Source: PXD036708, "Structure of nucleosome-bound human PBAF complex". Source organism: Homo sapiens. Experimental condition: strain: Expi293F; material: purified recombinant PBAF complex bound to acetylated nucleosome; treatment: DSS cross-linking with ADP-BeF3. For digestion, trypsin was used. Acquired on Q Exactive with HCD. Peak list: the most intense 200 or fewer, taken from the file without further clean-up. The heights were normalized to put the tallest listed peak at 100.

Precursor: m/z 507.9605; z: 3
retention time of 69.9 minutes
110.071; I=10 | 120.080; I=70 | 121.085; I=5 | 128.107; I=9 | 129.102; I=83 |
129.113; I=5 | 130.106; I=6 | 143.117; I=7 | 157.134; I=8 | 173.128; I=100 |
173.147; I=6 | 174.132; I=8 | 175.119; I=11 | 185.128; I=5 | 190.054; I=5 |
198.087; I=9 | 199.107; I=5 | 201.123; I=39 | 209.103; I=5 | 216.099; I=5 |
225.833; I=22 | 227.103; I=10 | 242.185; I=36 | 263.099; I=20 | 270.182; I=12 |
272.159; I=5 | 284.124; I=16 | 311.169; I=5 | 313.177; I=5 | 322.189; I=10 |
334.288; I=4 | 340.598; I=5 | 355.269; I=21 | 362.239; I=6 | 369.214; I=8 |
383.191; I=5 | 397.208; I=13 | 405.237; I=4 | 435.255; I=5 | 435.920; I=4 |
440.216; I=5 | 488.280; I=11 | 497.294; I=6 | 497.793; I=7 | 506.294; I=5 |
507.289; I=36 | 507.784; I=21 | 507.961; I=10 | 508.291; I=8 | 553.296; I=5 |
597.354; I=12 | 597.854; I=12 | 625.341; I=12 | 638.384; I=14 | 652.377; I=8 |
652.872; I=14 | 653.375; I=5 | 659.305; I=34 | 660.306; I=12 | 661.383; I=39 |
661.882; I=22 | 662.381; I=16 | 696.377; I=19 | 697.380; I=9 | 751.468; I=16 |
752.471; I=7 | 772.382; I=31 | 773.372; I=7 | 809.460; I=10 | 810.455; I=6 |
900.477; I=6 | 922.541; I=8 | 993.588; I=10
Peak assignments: y1 +R 175.12; y4 +LAE 488.28; y5 +H 625.34; y5++ 313.18; y6 +A 696.38; y7 +L 809.46; y7++ 405.24; y8 +L 922.54; y9 +A 993.59; y9++ 497.29; y11++ +SI 597.35; y12++ +Q 661.38; b2 +TV 201.12; y12-H2O++ 652.38; y12-NH3++ 652.87; b3-H2O 311.17; a2 173.13; prec+++ 507.96; int(SIA) 272.16; int(LAH) 322.19; imm. H 110.07; imm. R 129.11; a2 iso1 174.13; y9++ iso1 497.79; prec+++ iso1 508.29; y11++ iso1 597.85; y12-NH3++ iso1 653.38; y12++ iso1 661.88; y12++ iso2 662.38; y6 iso1 697.38
Best match: TVQSIALLAHLAER
Conf.: 99%
Mods: none
Calculated mass: 1520.8675 Da
Cleavages seen: 9 of 13
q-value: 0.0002
Source protein: Chromatin-remodeling ATPase INO80 (INO80, Q9ULG1)
Precursor neutral mass: 1520.860 Da